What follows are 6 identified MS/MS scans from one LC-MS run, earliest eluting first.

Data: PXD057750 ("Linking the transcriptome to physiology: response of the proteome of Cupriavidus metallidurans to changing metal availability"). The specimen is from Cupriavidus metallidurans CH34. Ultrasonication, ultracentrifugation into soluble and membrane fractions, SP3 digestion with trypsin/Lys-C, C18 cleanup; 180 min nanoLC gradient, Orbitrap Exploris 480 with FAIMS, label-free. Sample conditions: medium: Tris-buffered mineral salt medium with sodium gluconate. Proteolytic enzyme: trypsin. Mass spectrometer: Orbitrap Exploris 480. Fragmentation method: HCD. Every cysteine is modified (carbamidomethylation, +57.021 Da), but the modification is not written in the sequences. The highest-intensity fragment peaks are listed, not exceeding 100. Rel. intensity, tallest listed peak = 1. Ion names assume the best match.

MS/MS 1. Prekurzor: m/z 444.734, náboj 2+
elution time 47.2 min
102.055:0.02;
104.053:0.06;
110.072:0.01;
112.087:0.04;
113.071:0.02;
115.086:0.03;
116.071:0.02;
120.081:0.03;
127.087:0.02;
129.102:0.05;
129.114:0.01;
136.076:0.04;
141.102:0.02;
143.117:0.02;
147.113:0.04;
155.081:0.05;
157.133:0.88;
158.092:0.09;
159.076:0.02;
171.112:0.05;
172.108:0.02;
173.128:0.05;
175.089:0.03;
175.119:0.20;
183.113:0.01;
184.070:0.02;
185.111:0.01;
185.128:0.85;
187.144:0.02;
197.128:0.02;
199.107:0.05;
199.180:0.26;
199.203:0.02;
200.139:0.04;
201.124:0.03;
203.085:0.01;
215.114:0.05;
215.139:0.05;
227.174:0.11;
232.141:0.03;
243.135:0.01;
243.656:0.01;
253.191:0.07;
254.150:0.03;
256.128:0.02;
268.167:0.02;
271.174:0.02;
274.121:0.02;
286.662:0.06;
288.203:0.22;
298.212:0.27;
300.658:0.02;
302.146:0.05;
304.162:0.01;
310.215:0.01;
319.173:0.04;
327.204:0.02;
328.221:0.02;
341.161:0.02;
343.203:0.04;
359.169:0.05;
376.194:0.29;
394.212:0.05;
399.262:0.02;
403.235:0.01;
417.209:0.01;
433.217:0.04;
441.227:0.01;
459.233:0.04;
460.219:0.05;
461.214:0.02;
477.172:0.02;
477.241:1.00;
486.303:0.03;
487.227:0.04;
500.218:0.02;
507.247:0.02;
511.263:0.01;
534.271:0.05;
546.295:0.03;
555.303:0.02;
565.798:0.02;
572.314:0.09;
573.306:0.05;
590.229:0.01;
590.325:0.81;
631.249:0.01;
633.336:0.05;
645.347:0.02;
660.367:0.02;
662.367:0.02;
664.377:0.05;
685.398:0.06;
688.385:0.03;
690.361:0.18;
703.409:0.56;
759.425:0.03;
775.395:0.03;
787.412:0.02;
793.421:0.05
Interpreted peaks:
ion	m/z
y1+ +R	175.12
y2+ +I	288.20
y3+ +D	403.24
y4+ +M	534.27
y5+ +V	633.34
y6+ +G	690.36
y7+ +P	787.41
y7++	394.21
b2+ +TP	199.11
b3+ +G	256.13
y1-NH3+	158.09
y2-NH3+	271.17
a2+	171.11
immonium M	104.05
immonium R-NH3	112.09
immonium R	129.11
Likeliest peptide: TPGVMDIR (90%)
Formula: C37H65N11O12S
Cleavages seen: 7 of 7
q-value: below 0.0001

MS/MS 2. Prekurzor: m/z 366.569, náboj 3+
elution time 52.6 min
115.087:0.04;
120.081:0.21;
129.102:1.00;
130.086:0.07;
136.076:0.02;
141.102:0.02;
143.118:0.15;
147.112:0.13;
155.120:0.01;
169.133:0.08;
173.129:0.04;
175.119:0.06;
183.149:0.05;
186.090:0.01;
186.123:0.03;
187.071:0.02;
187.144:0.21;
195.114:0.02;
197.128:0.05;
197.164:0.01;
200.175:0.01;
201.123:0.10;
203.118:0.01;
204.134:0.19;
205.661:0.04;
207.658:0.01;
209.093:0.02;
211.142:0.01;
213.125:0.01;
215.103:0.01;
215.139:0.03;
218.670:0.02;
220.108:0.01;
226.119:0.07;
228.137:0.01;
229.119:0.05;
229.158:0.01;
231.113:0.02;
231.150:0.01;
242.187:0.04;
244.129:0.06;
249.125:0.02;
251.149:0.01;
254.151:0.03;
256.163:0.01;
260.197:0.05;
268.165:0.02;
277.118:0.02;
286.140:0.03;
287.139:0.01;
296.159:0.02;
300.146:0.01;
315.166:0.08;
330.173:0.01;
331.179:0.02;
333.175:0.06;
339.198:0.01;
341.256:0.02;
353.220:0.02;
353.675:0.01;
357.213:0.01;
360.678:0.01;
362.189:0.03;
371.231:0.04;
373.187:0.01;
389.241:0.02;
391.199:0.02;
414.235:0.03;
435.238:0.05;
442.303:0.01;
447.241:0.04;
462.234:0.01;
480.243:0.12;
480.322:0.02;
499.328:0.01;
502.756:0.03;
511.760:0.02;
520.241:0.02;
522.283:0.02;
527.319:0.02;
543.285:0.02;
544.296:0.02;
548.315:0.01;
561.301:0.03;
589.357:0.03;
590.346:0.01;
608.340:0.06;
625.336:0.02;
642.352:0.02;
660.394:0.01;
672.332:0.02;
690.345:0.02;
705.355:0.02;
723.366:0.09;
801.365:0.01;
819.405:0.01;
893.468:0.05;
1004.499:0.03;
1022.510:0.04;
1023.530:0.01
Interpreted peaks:
ion	m/z
y1+ +K	147.11
y2+ +I	260.20
y3+ +E	389.24
y5+ +SL	589.36
y6+ +A	660.39
b2+ +IK	242.19
y1-H2O+	129.10
y1-NH3+	130.09
y3-H2O+	371.23
b4-NH3++	211.14
Likeliest peptide: IKPVASLEIK (90%)
Formula: C51H92N12O14
Cleavages seen: 6 of 9
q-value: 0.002

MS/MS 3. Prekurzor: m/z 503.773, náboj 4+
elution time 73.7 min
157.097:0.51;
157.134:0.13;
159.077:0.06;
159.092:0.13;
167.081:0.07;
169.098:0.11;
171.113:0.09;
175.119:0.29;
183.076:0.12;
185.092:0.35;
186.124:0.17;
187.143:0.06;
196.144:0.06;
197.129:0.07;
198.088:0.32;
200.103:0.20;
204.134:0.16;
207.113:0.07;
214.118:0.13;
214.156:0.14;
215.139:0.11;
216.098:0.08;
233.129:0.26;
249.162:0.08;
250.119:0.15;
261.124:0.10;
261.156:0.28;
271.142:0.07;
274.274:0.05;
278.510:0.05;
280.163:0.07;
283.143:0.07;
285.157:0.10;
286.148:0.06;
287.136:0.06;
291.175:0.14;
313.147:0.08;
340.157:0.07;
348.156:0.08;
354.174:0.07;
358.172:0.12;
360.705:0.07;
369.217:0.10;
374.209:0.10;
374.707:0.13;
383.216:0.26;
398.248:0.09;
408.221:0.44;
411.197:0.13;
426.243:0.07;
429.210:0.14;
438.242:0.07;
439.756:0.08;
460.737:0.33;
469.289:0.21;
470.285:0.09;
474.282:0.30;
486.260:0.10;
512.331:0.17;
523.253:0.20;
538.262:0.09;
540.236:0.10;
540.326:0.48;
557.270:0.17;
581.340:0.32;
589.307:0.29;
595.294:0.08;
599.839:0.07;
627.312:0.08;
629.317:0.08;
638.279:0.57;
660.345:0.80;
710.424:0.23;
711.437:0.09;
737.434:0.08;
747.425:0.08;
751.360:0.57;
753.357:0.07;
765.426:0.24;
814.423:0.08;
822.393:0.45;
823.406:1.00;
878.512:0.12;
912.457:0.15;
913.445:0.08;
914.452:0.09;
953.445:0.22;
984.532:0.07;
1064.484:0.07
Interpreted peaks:
ion	m/z
y2+ +GK	204.13
y6+	627.31
y9+ +GDL	912.46
y10++ +Y	538.26
y11++ +N	595.29
b4+	398.25
b5+ +A	469.29
b6+ +A	540.33
b8+ +LG	710.42
y2-H2O+	186.12
a6+	512.33
Likeliest peptide: RGAIAALGINYGDLGHQTGK (90%)
Formula: C87H142N28O27
Cleavages seen: 9 of 19
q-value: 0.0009
Likely also present: SPYADWLR (2+, m/z 504.25): y1+ 175.12, b2+ 185.09, b3+ 348.16, y3+ 474.28, y4+ 589.31, y5+ 660.35, y6+ 823.41

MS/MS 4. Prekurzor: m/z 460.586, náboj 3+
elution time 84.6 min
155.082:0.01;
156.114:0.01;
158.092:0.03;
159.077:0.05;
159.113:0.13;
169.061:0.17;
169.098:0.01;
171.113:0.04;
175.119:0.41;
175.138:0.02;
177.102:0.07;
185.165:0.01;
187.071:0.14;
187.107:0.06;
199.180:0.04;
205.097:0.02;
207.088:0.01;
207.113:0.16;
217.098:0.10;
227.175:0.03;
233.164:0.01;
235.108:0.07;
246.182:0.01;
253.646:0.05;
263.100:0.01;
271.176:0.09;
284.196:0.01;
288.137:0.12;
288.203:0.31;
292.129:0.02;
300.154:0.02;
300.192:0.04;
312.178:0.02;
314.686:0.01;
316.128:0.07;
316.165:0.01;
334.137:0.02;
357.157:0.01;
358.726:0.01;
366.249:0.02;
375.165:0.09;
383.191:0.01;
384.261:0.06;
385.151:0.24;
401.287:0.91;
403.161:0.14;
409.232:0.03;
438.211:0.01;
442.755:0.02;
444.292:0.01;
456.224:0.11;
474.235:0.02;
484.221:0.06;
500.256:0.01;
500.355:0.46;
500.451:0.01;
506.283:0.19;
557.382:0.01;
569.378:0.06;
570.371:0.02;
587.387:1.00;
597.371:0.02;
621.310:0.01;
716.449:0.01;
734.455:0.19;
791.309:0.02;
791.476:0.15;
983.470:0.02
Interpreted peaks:
ion	m/z
y1+ +R	175.12
y2+ +H	312.18
y3+ +P	409.23
y4+ +P	506.28
y4++	253.65
y5+ +D	621.31
y9+	983.47
b2+ +LG	171.11
b3+ +I	284.20
y1-NH3+	158.09
Likeliest peptide: LGILGGTFDPPHR (90%)
Formula: C63H98N18O17
Cleavages seen: 8 of 12
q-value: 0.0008

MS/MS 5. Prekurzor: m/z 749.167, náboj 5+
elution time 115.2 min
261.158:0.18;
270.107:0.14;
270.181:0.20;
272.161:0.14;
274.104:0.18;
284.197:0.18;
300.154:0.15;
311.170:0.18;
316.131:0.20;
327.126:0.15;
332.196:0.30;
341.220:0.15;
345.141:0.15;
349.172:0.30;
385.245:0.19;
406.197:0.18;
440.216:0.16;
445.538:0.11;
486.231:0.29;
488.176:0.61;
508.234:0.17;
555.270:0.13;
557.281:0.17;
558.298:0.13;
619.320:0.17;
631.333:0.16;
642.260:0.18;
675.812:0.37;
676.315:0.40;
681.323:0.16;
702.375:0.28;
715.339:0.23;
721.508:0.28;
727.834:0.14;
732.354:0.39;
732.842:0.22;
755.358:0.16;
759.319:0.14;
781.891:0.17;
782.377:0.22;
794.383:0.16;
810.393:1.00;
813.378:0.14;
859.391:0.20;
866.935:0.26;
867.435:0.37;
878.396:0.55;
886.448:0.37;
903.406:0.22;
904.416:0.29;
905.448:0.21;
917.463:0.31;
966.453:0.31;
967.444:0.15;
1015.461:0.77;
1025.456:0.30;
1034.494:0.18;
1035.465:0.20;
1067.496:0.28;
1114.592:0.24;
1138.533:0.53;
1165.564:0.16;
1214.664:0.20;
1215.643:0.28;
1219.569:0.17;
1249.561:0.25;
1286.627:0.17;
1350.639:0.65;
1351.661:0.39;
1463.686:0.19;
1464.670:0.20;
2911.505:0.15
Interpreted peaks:
ion	m/z
y3+ +DSK	349.17
y4+ +H	486.23
y7+ +SAA	715.34
y8+ +Y	878.40
y9+ +H	1015.46
y9++	508.23
y11+ +SF	1249.56
y12++ +T	675.81
y13+ +I	1463.69
y13++	732.35
y14++ +V	781.89
y15++ +G	810.39
y16++ +L	866.94
y17++ +T	917.46
b3+ +VIA	284.20
b4+ +T	385.25
b9+	886.45
b11+ +DH	1138.53
int. LGV	270.18
int. TLG	272.16
int. TGD	274.10
int. PAM[Oxidation]	316.13
int. ATGD	345.14
y12++ iso1	676.32
y16++ iso1	867.44
Likeliest peptide: VIATGDLTDDHVLPAM[Oxidation]GDATLGVITSFHYSAAHDSK (90%)
Formula: C163H253N43O56S
Cleavages seen: 16 of 35
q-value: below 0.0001

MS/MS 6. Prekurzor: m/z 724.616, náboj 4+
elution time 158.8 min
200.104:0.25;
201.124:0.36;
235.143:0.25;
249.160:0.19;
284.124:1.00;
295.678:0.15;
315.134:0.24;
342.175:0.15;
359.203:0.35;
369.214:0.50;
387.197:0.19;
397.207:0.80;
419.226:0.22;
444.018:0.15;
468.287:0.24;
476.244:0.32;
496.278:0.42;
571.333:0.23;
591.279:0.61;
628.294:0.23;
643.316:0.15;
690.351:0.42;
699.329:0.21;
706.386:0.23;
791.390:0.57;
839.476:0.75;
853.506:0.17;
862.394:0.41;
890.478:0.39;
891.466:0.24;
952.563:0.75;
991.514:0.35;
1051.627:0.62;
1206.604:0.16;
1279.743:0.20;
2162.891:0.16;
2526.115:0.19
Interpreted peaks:
ion	m/z
y4+	419.23
y5+ +G	476.24
y6+ +D	591.28
y7+ +V	690.35
y8+ +T	791.39
y10+ +TV	991.51
b3+ +AAG	200.10
b4+ +D	315.13
b7+ +AIE	628.29
b8+ +A	699.33
b9+ +Y	862.39
y8-H2O++	387.20
Likeliest peptide: AAGDAIEAYIAQMGLSATGLTVTVDGSQGK (90%)
Formula: C123H203N33O45S
Cleavages seen: 11 of 29
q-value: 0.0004